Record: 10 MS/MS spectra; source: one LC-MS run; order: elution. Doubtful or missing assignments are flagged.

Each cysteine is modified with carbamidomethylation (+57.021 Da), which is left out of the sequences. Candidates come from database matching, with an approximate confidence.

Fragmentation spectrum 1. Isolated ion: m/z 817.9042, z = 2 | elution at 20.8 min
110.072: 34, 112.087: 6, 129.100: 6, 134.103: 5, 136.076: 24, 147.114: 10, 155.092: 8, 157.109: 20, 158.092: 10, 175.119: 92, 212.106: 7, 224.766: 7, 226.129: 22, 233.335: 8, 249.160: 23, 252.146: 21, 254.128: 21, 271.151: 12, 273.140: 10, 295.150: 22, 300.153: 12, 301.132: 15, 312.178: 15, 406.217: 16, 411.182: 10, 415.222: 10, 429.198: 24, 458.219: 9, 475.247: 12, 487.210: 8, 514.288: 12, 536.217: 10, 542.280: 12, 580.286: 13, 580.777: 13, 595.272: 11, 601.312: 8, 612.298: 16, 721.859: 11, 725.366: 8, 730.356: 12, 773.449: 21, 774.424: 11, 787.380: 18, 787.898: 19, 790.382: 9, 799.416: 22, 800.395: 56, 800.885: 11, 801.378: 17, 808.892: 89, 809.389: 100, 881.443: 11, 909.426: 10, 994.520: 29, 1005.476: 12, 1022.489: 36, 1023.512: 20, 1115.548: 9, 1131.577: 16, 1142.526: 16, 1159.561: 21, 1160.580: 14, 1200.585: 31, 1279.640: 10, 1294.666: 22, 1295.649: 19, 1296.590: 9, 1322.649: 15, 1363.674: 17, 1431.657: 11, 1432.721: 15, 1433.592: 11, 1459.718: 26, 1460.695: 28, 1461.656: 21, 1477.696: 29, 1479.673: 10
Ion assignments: 175.119 is y1 +R, 312.178 is y2 +H, 475.247 is y3 +Y, 612.298 is y4 +H, 1200.585 is y9, 1363.674 is y10 +Y, 1477.696 is y11 +N, 271.151 is b2 +RN, 909.426 is b7, 1022.489 is b8 +L, 1159.561 is b9 +H, 580.286 is b9++, 1322.649 is b10 +Y, 730.356 is b11++ +H, 157.109 is y1-H2O, 158.092 is y1-NH3, 295.150 is y2-NH3, 458.219 is y3-NH3, 595.272 is y4-NH3, 1460.695 is y11-NH3, 254.128 is b2-NH3, 1005.476 is b8-NH3, 1142.526 is b9-NH3, 406.217 is a3, 1131.577 is a9, 808.892 is prec-NH3++, 301.132 is internal-HY, 110.072 is immonium H, 112.087 is immonium R-NH3, 136.076 is immonium Y, 809.389 is prec-NH3++ M+1
Suggested sequence: RNYPSQYLHYHR at M+1 (0.99)
Monoisotopic mass: 1632.7910 Da; Measured neutral mass: 1633.794 Da (M+1 peak)

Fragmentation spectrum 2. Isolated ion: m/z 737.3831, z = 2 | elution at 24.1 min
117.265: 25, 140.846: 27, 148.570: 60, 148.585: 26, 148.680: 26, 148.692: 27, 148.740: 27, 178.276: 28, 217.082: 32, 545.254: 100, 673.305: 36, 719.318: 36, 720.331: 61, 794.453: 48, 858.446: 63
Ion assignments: 545.254 is y4, 858.446 is y7 +SLI, 794.453 is y7-CH4SO
Suggested sequence: ATSGANLSLIHM(ox)NK at M+1 (0.60)
Measured neutral mass: 1472.752 Da (M+1 peak)

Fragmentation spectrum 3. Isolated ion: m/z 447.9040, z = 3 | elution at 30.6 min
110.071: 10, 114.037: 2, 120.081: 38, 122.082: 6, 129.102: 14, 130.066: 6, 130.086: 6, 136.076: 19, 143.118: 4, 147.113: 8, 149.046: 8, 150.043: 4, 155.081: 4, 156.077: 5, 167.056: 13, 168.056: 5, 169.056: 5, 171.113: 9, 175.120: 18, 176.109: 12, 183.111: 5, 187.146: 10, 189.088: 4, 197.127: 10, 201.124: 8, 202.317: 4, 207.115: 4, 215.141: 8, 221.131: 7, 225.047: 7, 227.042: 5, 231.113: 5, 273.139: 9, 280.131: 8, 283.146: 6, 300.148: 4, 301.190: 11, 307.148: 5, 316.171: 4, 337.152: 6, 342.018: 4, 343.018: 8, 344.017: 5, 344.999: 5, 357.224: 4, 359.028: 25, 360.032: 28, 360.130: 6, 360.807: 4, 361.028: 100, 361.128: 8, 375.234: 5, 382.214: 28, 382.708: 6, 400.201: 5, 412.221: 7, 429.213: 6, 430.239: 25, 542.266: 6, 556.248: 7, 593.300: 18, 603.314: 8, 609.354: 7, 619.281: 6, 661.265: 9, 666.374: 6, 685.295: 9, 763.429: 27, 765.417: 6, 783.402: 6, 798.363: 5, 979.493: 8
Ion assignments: 175.120 is y1 +R, 375.234 is y3 +TV, 609.354 is y5 +PH, 666.374 is y6 +G, 763.429 is y7 +P, 382.214 is y7++, 979.493 is y9 +SE, 357.224 is y3-H2O, 231.113 is b2-H2O, 221.131 is a2, 110.071 is immonium H, 120.081 is immonium F
Suggested sequence: FTLSEPGPHTVR at M+1 (0.99)
Monoisotopic mass: 1339.6884 Da; Measured neutral mass: 1340.690 Da (M+1 peak)

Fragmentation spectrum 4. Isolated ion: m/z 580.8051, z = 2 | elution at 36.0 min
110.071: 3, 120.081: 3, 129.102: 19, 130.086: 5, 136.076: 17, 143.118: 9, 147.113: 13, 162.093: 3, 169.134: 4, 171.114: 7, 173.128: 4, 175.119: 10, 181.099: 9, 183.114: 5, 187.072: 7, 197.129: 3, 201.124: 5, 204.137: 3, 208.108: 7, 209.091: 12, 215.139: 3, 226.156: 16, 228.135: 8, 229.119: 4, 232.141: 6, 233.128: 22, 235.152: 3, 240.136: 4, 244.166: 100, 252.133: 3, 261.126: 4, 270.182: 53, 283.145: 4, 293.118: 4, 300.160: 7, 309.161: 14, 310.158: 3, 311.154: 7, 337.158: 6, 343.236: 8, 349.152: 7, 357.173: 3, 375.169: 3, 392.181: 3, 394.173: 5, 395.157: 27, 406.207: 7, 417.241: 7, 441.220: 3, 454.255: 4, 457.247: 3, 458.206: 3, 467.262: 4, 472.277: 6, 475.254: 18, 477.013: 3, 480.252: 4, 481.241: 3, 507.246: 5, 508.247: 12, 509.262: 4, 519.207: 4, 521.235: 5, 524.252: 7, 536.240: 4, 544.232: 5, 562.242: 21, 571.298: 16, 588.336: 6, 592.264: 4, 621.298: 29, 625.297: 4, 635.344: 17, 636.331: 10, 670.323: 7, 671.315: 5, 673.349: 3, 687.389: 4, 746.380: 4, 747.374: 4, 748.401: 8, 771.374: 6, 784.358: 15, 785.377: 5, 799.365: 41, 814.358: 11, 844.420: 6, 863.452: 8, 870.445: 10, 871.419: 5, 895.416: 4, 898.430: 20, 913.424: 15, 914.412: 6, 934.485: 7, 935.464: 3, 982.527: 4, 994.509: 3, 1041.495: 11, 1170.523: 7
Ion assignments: 147.113 is y1 +K, 244.166 is y2 +P, 343.236 is y3 +V, 472.277 is y4 +E, 635.344 is y5 +Y, 863.452 is y7 +DL, 934.485 is y8 +A, 129.102 is y1-H2O, 130.086 is y1-NH3, 226.156 is y2-H2O, 208.108 is b2-H2O, 209.091 is b2-NH3, 394.173 is b4-H2O, 395.157 is b4-NH3, 508.247 is b5-NH3, 670.323 is b6-H2O, 671.315 is b6-NH3, 799.365 is b7-H2O, 898.430 is b8-H2O, 571.298 is prec-H2O++, 392.181 is internal-DLY, 136.076 is immonium Y
Suggested sequence: QPADLYEVPK at M+1 (0.99)
Monoisotopic mass: 1158.5921 Da; Measured neutral mass: 1159.596 Da (M+1 peak)

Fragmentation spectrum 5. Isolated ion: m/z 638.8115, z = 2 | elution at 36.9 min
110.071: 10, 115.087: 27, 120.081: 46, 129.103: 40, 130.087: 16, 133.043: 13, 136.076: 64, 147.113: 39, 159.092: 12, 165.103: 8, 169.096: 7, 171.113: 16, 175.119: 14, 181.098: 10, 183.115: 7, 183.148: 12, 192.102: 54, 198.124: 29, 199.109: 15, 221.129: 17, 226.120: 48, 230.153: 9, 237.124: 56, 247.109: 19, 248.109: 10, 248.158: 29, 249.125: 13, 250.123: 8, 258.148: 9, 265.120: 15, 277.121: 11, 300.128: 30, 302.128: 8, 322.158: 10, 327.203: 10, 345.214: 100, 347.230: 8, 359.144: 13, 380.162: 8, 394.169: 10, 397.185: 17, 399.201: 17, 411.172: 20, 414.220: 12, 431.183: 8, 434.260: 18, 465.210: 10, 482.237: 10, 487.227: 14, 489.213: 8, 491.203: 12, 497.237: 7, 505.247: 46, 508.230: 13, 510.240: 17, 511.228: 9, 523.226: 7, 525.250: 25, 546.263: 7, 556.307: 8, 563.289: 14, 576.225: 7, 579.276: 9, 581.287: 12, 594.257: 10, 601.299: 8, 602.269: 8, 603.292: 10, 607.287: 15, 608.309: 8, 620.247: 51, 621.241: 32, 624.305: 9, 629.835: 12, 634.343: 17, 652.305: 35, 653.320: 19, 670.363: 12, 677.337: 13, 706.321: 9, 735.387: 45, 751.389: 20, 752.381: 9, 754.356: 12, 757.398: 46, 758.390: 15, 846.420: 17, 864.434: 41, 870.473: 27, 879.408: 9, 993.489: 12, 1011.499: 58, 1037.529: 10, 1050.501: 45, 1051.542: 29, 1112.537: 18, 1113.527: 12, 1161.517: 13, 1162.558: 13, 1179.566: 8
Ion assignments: 147.113 is y1 +K, 347.230 is y3 +TV, 434.260 is y4 +S, 634.343 is y6 +AE, 735.387 is y7 +T, 864.434 is y8 +E, 1011.499 is y9 +F, 1112.537 is y10 +T, 265.120 is b2 +YT, 129.103 is y1-H2O, 130.087 is y1-NH3, 846.420 is y8-H2O, 993.489 is y9-H2O, 247.109 is b2-H2O, 394.169 is b3-H2O, 523.226 is b4-H2O, 237.124 is a2, 120.081 is immonium F, 136.076 is immonium Y
Suggested sequence: YTFETAESTVK at M+1 (0.99)
Monoisotopic mass: 1274.6030 Da; Measured neutral mass: 1275.608 Da (M+1 peak)

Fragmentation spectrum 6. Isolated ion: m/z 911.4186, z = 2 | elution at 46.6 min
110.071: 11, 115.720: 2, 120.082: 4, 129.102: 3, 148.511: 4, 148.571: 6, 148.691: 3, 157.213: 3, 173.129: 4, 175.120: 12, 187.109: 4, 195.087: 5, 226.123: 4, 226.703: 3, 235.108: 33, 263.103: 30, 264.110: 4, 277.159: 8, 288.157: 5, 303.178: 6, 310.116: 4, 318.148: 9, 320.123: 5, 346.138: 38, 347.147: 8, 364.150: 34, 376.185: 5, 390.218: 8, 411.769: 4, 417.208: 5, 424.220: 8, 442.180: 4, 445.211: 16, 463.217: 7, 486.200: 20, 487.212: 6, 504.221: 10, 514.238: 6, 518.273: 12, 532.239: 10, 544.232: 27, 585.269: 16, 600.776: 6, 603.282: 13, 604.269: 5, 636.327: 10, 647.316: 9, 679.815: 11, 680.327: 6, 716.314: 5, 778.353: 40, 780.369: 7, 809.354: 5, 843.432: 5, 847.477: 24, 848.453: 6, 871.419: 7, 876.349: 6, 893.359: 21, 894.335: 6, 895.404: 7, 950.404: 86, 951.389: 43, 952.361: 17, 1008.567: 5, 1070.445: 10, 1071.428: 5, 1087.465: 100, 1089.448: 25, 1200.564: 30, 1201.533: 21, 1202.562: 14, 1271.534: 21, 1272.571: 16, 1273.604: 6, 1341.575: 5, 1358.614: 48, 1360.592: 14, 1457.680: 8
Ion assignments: 175.120 is y1 +R, 303.178 is y2 +Q, 518.273 is y4 +QS, 647.316 is y5 +E, 778.353 is y6 +M, 950.404 is y8 +GD, 1087.465 is y9 +H, 544.232 is y9++, 1200.564 is y10 +I, 600.776 is y10++, 1358.614 is y12 +SA, 679.815 is y12++, 1457.680 is y13 +V, 263.103 is b2 +DF, 364.150 is b3 +T, 463.217 is b4 +V, 871.419 is b8, 716.314 is b13++, 876.349 is y7-NH3, 1070.445 is y9-NH3, 1341.575 is y12-NH3, 346.138 is b3-H2O, 445.211 is b4-H2O, 532.239 is b5-H2O, 603.282 is b6-H2O, 235.108 is a2, 843.432 is a8, 187.109 is internal-VS, 195.087 is internal-HG, 288.157 is internal-TVS, 310.116 is internal-HGD, 110.071 is immonium H, 120.082 is immonium F
Suggested sequence: DFTVSAIHGDMEQSQR at M+1 (0.99)
Monoisotopic mass: 1819.8159 Da; Measured neutral mass: 1820.823 Da (M+1 peak)

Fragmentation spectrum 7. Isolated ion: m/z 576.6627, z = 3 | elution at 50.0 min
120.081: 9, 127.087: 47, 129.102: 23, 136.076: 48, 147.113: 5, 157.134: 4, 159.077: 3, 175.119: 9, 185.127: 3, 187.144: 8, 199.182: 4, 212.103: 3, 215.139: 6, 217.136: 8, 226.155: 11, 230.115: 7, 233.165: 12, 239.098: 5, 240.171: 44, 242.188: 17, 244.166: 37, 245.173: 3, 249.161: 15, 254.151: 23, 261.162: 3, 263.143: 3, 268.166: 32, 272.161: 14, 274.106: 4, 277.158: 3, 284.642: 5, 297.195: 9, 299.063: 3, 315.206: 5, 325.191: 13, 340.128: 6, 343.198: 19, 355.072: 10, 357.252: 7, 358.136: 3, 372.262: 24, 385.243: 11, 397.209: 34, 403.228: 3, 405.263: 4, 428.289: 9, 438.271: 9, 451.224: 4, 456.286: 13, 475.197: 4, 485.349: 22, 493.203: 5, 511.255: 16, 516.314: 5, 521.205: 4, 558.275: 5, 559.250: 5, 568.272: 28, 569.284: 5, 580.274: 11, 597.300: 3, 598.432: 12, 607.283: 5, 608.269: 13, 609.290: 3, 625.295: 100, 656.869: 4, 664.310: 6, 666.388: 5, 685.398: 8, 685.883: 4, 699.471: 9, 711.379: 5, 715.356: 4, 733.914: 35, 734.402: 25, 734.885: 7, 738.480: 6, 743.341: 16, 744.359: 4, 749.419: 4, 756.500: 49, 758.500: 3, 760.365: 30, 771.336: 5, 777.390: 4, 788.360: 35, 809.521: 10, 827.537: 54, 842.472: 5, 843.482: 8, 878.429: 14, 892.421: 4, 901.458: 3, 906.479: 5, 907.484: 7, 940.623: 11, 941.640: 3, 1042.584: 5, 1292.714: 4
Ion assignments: no ion series assigned
Suggested sequence: no peptide assigned
Measured neutral mass: 1726.966 Da

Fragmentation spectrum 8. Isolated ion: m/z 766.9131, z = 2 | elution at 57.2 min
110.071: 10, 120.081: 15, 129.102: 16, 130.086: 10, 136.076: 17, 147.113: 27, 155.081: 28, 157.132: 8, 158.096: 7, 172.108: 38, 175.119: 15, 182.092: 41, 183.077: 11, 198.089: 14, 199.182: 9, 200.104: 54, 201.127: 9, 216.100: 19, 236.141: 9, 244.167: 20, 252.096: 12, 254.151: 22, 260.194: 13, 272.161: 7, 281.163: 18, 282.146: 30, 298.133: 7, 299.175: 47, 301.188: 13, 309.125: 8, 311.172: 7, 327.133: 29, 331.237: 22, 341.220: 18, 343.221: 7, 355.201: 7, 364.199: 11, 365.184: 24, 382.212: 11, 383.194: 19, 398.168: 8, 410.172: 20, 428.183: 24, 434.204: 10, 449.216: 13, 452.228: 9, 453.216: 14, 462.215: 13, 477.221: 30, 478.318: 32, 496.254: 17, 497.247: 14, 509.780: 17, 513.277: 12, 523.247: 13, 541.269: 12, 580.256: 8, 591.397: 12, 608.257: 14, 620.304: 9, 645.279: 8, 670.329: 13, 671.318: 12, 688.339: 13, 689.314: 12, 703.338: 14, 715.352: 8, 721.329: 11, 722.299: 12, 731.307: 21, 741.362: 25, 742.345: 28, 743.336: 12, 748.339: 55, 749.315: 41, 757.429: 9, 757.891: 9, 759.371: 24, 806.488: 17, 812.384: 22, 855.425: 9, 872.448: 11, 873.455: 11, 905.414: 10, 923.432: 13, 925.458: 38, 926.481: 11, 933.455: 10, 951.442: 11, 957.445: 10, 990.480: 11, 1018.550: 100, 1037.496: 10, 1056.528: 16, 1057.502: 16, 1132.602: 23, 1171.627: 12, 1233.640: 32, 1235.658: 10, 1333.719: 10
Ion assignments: 147.113 is y1 +K, 260.194 is y2 +I, 331.237 is y3 +A, 591.397 is y5 +LF, 806.488 is y7 +NT, 1018.550 is y9 +PD, 509.780 is y9++, 1132.602 is y10 +N, 1233.640 is y11 +T, 200.104 is b2 +QA, 299.175 is b3 +V, 129.102 is y1-H2O, 130.086 is y1-NH3, 182.092 is b2-H2O, 183.077 is b2-NH3, 281.163 is b3-H2O, 282.146 is b3-NH3, 382.212 is b4-H2O, 383.194 is b4-NH3, 496.254 is b5-H2O, 923.432 is b9-H2O, 1037.496 is b10-NH3, 172.108 is a2, 757.891 is prec-NH3++, 254.151 is internal-AVT-H2O, 272.161 is internal-AVT, 327.133 is internal-NPD, 120.081 is immonium F
Suggested sequence: QAVTNPDNTLFAIK at M+1 (0.99)
Monoisotopic mass: 1530.8042 Da; Measured neutral mass: 1531.812 Da (M+1 peak)

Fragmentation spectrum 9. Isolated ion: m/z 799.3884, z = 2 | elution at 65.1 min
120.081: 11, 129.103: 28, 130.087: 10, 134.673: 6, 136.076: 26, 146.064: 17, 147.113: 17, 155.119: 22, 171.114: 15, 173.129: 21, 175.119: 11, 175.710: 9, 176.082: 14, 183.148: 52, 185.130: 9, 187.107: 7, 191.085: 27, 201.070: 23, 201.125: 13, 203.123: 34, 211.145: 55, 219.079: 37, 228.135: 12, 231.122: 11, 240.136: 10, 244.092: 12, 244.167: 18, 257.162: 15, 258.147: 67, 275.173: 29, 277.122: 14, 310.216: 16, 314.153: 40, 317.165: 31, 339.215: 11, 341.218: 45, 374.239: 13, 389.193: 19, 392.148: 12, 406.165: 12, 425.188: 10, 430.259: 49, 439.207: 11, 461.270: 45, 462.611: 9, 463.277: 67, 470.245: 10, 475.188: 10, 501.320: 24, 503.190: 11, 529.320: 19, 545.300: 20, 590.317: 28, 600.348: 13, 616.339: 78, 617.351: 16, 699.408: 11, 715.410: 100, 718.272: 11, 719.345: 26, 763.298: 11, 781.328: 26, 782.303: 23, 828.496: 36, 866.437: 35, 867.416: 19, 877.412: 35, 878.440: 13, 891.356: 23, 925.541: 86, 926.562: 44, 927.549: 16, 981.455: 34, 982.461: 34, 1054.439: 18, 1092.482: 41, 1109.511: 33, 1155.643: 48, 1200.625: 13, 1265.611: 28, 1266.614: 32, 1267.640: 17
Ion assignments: 147.113 is y1 +K, 275.173 is y2 +Q, 374.239 is y3 +V, 461.270 is y4 +S, 590.317 is y5 +E, 719.345 is y6 +E, 866.437 is y7 +F, 981.455 is y8 +D, 1109.511 is y9 +Q, 1265.611 is y11 +GV, 219.079 is b2 +MS, 389.193 is b4 +LG, 129.103 is y1-H2O, 130.087 is y1-NH3, 257.162 is y2-H2O, 258.147 is y2-NH3, 1092.482 is y9-NH3, 201.070 is b2-H2O, 314.153 is b3-H2O, 470.245 is b5-H2O, 191.085 is a2, 392.148 is internal-DFE, 406.165 is internal-FEE, 120.081 is immonium F, 982.461 is y8 M+1, 1266.614 is y11 M+1
Suggested sequence: MSLGVQDFEESVQK at M+1 (0.99)
Monoisotopic mass: 1595.7501 Da; Measured neutral mass: 1596.762 Da (M+1 peak)

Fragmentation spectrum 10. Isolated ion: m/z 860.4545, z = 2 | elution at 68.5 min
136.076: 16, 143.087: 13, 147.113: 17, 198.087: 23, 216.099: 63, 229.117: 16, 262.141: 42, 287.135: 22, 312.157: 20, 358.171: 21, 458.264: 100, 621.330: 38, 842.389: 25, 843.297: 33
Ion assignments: 147.113 is y1 +K, 262.141 is y2 +D, 458.264 is y4 +PV, 621.330 is y5 +Y, 216.099 is b2 +NT, 287.135 is b3 +A, 358.171 is b4 +A, 198.087 is b2-H2O, 312.157 is internal-PVD, 136.076 is immonium Y
Suggested sequence: NTAAETVAQIVYPVDK at M+1 (0.90)
Monoisotopic mass: 1717.8887 Da; Measured neutral mass: 1718.894 Da (M+1 peak)

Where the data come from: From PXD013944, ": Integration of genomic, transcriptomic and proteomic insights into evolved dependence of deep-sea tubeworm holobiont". The sample: organism: Paraescarpia echinospica with endosymbiont; material: trophosome; setting: deep-sea cold seep. Proteins were cut into peptides with trypsin. Spectrometer: LTQ Orbitrap.